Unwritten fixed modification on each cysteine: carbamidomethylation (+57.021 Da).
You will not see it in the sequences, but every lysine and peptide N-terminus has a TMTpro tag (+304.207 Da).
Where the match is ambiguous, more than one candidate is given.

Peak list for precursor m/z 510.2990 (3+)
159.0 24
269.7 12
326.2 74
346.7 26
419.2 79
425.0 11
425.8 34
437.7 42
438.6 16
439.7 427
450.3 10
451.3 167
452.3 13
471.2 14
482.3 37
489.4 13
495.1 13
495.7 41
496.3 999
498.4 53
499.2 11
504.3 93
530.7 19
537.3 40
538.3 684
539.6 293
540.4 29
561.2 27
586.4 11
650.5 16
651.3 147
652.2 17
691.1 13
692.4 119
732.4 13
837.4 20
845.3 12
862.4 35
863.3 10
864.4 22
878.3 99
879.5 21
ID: QQMWISK [high]
Molecular formula: C57[13C]14H115N13[15N]4O17S | Calculated mass: 1527.8729 Da | Precursor error: +1.5 ppm | Bonds covered: 5 of 6 | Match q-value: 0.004
Ion assignments:
| m/z | ion |
|---|---|
| 159.0 | immonium W |
| 326.2 | y3++ |
| 419.2 | y4++ |
| 439.7 | b4++ |
| 451.3 | y1 |
| 452.3 | y1 M+1 |
| 496.3 | b5++ |
| 504.3 | precursor-H2O+++ |
| 538.3 | y2 |
| 539.6 | b6++ or y6-H2O++ |
| 561.2 | b2 |
| 651.3 | y3 |
| 652.2 | y3 M+1 |
| 692.4 | b3 |
| 837.4 | y4 |
| 878.3 | b4 |
| 879.5 | b4 M+1 |

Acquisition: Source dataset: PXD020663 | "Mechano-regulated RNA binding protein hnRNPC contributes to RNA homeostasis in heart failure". Sampled organism(s): Homo sapiens. Digest: trypsin. The instrument was Orbitrap Fusion Lumos, and the fragmentation method was CID. Low-resolution MS/MS; allow 0.5 m/z on fragment masses.